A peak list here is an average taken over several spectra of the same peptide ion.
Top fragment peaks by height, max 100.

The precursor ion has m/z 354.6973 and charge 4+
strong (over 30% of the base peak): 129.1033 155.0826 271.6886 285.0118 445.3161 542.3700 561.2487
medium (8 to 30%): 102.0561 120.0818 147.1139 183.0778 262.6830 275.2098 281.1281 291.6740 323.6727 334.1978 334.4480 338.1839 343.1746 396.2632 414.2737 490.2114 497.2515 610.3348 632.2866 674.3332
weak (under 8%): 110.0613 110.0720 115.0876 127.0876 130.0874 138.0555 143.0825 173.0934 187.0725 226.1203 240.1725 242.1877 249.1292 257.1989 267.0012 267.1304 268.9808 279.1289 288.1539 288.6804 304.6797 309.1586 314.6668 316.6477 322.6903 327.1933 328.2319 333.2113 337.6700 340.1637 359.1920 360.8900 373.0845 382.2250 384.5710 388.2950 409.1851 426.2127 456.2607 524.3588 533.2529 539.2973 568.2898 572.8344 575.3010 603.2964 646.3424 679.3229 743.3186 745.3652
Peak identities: [(147.1139, "y1 +K"), (275.2098, "y2 +K"), (388.2950, "y3 +L"), (445.3161, "y4 +G"), (542.3700, "y5 +P"), (271.6886, "y5²⁺"), (328.2319, "y6²⁺ +I"), (333.2113, "y9³⁺ +RGE"), (572.8344, "y10²⁺ +M[Oxidation]"), (382.2250, "y10³⁺"), (304.6797, "y11⁴⁺ +A"), (632.2866, "b6"), (316.6477, "b6²⁺"), (129.1033, "y1-H2O"), (130.0874, "y1-NH3"), (257.1989, "y2-H2O"), (183.0778, "b2-H2O"), (279.1289, "b5-H2O²⁺"), (568.2898, "b6-CH4SO"), (743.3186, "b7-H2O"), (102.0561, "a1"), (173.0934, "a2"), (343.1746, "internal RGE"), (396.2632, "internal PGLK"), (456.2607, "internal RGEI"), (490.2114, "internal M[Oxidation]RGE")]
Peptide: EAAM[Oxidation]RGEIPGLKK, secure, 99%
Modified residues: oxidation on M4
Theoretical neutral mass: 1414.7602 Da
Matched intensity: 47%
Species: Escherichia coli

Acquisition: Taxon: Escherichia coli. Fragmentation type: HCD.